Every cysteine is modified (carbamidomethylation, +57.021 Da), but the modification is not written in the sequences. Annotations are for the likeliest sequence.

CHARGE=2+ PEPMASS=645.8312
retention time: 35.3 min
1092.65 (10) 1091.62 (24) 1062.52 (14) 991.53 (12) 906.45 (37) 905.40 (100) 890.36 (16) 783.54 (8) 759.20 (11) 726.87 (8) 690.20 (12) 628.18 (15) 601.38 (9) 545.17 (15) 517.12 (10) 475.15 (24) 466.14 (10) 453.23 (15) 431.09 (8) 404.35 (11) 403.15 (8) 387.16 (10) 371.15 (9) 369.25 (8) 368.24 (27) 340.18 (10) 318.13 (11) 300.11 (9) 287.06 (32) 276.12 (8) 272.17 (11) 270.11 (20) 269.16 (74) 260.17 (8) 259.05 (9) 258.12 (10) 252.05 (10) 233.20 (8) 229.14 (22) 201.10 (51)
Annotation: 276.12 (y2), 404.35 (y4), 475.15 (y5), 690.20 (y7), 890.36 (y9), 991.53 (y10), 1062.52 (y11), 229.14 (b2), 300.11 (b3), 601.38 (b6), 258.12 (y2-H2O), 387.16 (y4-NH3), 201.10 (a2), 272.17 (a3)
Call: DIATSLSQAAGEK - 99%
Modified residues: none | Precursor error: +1.2 ppm | Share of listed intensity explained: 30% | Taxon: Bacillus subtilis | Observed mass: 1289.648 Da | Order not shown by the fragments: D1-I2, S5-L6, S7-Q8, A10-G11, E12-K13

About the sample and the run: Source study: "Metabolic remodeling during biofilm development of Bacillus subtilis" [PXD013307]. Species sampled: Bacillus subtilis subsp. subtilis NCIB 3610 = ATCC 6051 = DSM 10. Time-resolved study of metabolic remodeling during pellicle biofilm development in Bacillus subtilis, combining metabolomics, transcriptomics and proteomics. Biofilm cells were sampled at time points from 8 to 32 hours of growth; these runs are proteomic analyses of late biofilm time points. Experimental condition: strain: NCIB 3610; material: pellicle biofilm cells; time: 32 h. Digestion protease: trypsin. Fragmented using HCD. The fragment scans are low resolution (about ±0.5 m/z).